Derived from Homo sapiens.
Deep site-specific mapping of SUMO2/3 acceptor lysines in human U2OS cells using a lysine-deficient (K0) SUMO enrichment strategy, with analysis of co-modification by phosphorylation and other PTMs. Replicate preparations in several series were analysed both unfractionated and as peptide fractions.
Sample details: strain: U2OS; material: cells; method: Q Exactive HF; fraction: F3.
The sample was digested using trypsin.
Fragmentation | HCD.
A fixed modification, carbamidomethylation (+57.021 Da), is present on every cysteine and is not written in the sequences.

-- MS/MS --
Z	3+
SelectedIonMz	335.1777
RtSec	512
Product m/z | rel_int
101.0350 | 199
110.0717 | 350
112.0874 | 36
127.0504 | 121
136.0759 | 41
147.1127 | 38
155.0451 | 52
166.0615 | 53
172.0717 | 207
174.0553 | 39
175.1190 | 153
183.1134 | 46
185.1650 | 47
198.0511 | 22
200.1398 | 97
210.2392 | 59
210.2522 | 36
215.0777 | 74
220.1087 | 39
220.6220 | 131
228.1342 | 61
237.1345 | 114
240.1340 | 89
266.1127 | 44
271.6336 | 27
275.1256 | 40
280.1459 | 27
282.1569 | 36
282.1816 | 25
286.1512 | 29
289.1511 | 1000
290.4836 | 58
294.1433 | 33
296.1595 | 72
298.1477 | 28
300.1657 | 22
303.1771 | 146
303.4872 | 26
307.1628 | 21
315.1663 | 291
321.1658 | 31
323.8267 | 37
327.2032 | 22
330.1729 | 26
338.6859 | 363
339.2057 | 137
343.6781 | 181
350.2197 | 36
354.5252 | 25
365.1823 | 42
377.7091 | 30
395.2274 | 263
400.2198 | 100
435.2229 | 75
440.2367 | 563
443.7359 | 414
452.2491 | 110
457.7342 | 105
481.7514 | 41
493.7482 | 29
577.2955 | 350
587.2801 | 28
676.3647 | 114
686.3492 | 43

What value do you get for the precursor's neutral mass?
1002.511 Da = 3 × (m/z − 1.00728).

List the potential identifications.
[Carbamyl]-GNLVHHQR
Posterior probability: 99%

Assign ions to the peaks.
289.1511 = y4++; 440.2367 = y3; 443.7359 = y7-NH3++; 338.6859 = y5++; 110.0717 = imm(H); 577.2955 = y4; 395.2274 = y6++; 101.0350 = b1; 175.1190 = y1; 303.1771 = y2; 220.6220 = y3++; 237.1345 = internal VH; 676.3647 = y5; 452.2491 = y7++; 200.1398 = internal NL-CO; 215.0777 = b2; 228.1342 = internal NL; 275.1256 = internal HH; 350.2197 = internal LVH; 112.0874 = imm(R-NH3); 286.1512 = y2-NH3; 330.1729 = y5-NH3++; 327.2032 = internal NLV; 300.1657 = a3; 198.0511 = b2-NH3

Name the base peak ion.
The peak at m/z 289.1511 is the ion y4++, which here means the last 4 residues (HHQR), charge 2+.